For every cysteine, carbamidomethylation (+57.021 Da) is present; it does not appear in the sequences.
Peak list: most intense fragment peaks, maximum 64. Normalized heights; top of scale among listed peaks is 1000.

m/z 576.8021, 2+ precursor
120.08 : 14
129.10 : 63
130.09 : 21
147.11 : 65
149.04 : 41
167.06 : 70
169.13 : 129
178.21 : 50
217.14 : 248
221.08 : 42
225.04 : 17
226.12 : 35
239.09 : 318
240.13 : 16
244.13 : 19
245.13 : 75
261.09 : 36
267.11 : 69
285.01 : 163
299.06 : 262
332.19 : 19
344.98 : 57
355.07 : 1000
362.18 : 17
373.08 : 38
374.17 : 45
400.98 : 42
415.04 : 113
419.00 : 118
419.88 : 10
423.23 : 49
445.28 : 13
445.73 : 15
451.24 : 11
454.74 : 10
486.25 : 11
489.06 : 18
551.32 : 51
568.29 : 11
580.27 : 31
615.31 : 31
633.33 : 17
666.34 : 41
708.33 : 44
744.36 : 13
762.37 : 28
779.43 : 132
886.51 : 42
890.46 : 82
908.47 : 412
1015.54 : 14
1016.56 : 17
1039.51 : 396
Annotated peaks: 147.11 y1 +K, 423.23 y3 +FE, 551.32 y4 +K, 666.34 y5 +D, 779.43 y6 +L, 908.47 y7 +E, 454.74 y7²⁺, 1039.51 y8 +M, 245.13 b2 +IM, 374.17 b3 +E, 129.10 y1-H2O, 130.09 y1-NH3, 890.46 y7-H2O, 445.73 y7-H2O²⁺, 217.14 a2, 568.29 precursor-NH3²⁺, 486.25 ELDK internal, 120.08 Imm-F
Top candidate: IMELDKFEK
Probability: 99%
Modified residues: none
Monoisotopic mass: 1151.5896 Da
Error: +0.0 ppm
Explained intensity: 37%
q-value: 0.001
Measured neutral mass: 1151.590 Da

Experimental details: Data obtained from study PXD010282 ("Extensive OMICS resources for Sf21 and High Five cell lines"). Species listed for the study: Spodoptera frugiperda and Trichoplusia ni. The sample: strain: High Five; material: cells; extract: tryptic peptides, high pH reversed-phase prefractionated; method: MaxQuant Andromeda peak list, HCD FTMS. Proteins were subjected to digestion with trypsin. Where isotope peaks gave a fragment's charge, it was converted to its singly charged m/z.